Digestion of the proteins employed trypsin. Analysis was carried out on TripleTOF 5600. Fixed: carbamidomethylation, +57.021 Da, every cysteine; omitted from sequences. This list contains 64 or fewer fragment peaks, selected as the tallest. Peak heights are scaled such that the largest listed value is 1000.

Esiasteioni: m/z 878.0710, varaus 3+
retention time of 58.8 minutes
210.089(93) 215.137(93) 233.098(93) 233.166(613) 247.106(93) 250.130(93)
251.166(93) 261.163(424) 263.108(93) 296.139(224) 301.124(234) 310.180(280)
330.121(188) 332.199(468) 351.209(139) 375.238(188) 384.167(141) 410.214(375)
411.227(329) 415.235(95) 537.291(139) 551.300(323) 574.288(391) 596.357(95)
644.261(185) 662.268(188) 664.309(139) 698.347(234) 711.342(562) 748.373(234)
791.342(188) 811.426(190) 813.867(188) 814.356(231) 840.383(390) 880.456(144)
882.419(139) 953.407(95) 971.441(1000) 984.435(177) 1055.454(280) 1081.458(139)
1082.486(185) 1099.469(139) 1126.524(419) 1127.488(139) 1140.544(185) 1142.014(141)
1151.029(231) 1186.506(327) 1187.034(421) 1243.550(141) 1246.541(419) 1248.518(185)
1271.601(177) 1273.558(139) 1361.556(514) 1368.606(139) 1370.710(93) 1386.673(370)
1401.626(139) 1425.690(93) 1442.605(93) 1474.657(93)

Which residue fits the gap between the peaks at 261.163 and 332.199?
The difference is 71.036, which corresponds to alanine (A), residue mass 71.037.

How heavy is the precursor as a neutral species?
Result 2631.191 Da; calc: (m/z − 1.00728) × 3.

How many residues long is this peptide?
Its length is 23 residues.

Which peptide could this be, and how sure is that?
FLAAGTHLGGTNMDFQMEHYTYK [99%]

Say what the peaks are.
233.166: a2; 261.163: b2; 310.180: y2; 332.199: b3; 411.227: y3; 574.288: y4; 711.342: y5; 840.383: y6; 953.407: y7-H2O; 971.441: y7; 1081.458: y8-H2O; 1099.469: y8; 1142.014: y20-H2O++; 1151.029: y20++; 1186.506: y21++; 1243.550: b22++; 1246.541: y9; 1271.601: b13; 1386.673: b14